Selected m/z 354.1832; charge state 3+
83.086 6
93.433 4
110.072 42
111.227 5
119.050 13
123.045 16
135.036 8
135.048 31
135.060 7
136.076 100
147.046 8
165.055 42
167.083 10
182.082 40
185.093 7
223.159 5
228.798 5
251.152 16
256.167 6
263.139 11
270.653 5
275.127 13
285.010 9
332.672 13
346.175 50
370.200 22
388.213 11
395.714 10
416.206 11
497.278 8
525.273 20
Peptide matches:
1. HLHHPSVAY (95%)
Mods: none | Formula: C49H69N15O12 | Theoretical neutral mass: 1059.5250 Da | Error: +2.6 ppm | Explained intensity: 66% | Bonds covered: 4 of 8 | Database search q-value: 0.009 | Protein: Bromodomain adjacent to zinc finger domain protein 2A (BAZ2A, Q9UIF9) | Taxon: Homo sapiens | Precursor neutral mass: 1059.528 Da
Peak annotations: 110.072 [immonium H] | 136.076 [immonium Y] | 167.083 [PS-H2O internal] | 182.082 [y1] | 185.093 [PS internal] | 223.159 [a2] | 251.152 [b2] | 263.139 [b4++] | 275.127 [HH internal] | 346.175 [b6-H2O++] | 370.200 [b3-H2O] | 388.213 [b3] | 395.714 [b7-H2O++] | 497.278 [a4] | 525.273 [b4]

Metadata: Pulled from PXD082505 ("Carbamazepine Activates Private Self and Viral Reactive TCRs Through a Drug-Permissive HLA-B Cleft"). Species sampled: Homo sapiens. Sample conditions: strain: 721.221 B-lymphoblastoid cell line (monoallelic HLA); material: cells; genotype: HLA-B*15:02; treatment: no drug; extract: HLA class I-bound peptides (W6/32 immunoprecipitation, acid elution). Note that the peptides were measured with no protease digestion. These are HCD spectra acquired on Orbitrap Fusion.